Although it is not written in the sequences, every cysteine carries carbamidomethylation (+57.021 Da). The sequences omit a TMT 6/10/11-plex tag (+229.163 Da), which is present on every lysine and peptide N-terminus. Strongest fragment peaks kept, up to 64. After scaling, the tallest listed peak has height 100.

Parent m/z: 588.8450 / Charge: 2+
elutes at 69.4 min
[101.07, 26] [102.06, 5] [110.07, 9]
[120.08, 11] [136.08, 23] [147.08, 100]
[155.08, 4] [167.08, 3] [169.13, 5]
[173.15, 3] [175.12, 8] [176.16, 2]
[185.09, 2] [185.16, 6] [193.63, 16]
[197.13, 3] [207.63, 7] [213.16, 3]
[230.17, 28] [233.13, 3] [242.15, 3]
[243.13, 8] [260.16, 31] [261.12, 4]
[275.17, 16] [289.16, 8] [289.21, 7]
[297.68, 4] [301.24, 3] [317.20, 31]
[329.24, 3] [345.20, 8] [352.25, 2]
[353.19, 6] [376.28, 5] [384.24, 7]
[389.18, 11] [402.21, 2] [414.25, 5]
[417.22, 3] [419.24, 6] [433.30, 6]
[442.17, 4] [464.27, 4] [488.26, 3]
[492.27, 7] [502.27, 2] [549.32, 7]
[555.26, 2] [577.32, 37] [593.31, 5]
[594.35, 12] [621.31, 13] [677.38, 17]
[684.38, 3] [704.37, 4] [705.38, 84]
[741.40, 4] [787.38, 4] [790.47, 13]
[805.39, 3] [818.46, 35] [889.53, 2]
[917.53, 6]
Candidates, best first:
1. SPYQLVLQ 99%
Modified residues: only the fixed ones; Precursor mass error: +0.1 ppm; Backbone bonds with an ion: 7 of 7; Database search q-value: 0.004; Source protein: Transforming growth factor-beta-induced protein ig-h3 (TGFBI, Q15582); Location: 28-35; Measured neutral mass: 1175.675 Da; Termini: one end was not made by the enzyme
Peaks accounted for:
y1: 147.08
y2: 260.16
b1: 317.20
b2: 414.25
b3: 577.32
b4: 705.38
b5: 818.46
b6: 917.53
y2-H2O: 242.15
y2-NH3: 243.13
a1: 289.21
a3: 549.32
a4: 677.38
a5: 790.47
a6: 889.53
internal-LV-CO: 185.16
internal-LV: 213.16
internal-PY-CO: 233.13
internal-PY: 261.12
internal-PYQ: 389.18
internal-PYQL: 502.27
Q immonium: 101.07
Y immonium: 136.08
intact tag: 230.17

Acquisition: The analysed material came from Homo sapiens. Sample details: run type: fraction series; material: corneal stroma tissue (surgical lenticule); clinical group: myopia; tmt channels: low myopia (3 pools) and high myopia (3 pools); fraction: fraction 8. Cleaved with trypsin. How were the spectra acquired? On Q Exactive, using HCD.